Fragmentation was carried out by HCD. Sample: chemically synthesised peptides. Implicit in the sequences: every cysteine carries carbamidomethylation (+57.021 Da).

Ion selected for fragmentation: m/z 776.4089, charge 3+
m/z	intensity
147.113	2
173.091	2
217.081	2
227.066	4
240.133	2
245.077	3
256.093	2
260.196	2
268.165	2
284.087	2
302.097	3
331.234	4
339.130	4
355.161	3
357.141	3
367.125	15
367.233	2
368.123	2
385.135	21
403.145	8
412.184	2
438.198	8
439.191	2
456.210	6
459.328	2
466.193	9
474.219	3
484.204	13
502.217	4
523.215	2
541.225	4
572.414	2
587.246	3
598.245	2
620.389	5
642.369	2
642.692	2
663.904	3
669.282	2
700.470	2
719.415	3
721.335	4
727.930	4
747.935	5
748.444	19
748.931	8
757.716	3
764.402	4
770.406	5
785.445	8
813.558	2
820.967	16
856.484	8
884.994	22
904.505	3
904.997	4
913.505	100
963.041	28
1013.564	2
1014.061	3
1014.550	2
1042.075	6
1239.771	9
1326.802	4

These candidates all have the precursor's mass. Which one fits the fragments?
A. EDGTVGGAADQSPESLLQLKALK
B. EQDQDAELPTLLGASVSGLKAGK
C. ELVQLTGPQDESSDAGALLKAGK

Pick A, EDGTVGGAADQSPESLLQLKALK.

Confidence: 99%
Ion assignments: [(147.113, "y1"), (260.196, "y2"), (331.234, "y3"), (459.328, "y4"), (572.414, "y5"), (700.470, "y6"), (813.558, "y7"), (1239.771, "y11"), (620.389, "y11++"), (1326.802, "y12"), (663.904, "y12++"), (727.930, "y13++"), (785.445, "y14++"), (820.967, "y15++"), (856.484, "y16++"), (884.994, "y17++"), (913.505, "y18++"), (963.041, "y19++"), (1013.564, "y20++"), (1042.075, "y21++"), (245.077, "b2"), (302.097, "b3"), (403.145, "b4"), (502.217, "b5"), (719.415, "y13-NH3++"), (904.505, "y18-H2O++"), (904.997, "y18-NH3++"), (227.066, "b2-H2O"), (284.087, "b3-H2O"), (385.135, "b4-H2O"), (484.204, "b5-H2O"), (541.225, "b6-H2O"), (598.245, "b7-H2O"), (669.282, "b8-H2O"), (217.081, "a2"), (474.219, "a5"), (770.406, "p-H2O+++"), (1014.061, "y20++ iso1")]